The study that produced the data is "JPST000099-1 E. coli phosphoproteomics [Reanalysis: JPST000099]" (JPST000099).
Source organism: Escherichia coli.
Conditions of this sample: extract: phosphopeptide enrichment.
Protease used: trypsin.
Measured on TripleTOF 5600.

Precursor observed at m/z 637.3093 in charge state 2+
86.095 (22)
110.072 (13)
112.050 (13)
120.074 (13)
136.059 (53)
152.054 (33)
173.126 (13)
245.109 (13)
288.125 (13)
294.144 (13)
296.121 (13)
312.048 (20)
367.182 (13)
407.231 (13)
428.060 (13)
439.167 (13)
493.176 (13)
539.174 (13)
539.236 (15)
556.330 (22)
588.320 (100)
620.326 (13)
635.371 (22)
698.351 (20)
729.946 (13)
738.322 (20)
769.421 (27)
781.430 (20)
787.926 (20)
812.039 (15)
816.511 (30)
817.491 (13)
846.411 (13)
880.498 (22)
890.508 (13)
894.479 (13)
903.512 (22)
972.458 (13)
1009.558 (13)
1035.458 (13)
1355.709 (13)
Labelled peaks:
* 86.095 = immonium L/I
* 294.144 = y_2+
* 296.121 = b_3-H3PO4+
* 407.231 = y_3+
* 493.176 = b_4+
* 588.320 = p-H3PO4++
* 781.430 = y_6+
* 880.498 = y_7+
* 1009.558 = y_8+
Best hit: S(ph)PEVFNLIM(ox)K
Estimated probability: 0.90
Formula: C54H89N12O19PS | Precursor error: +16.9 ppm | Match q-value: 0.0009 | From protein: Aldehyde reductase YahK (yahK, P75691) | Precursor neutral mass: 1272.604 Da | Stretches of unproven order: S1-P2, F5-L7, M9-K10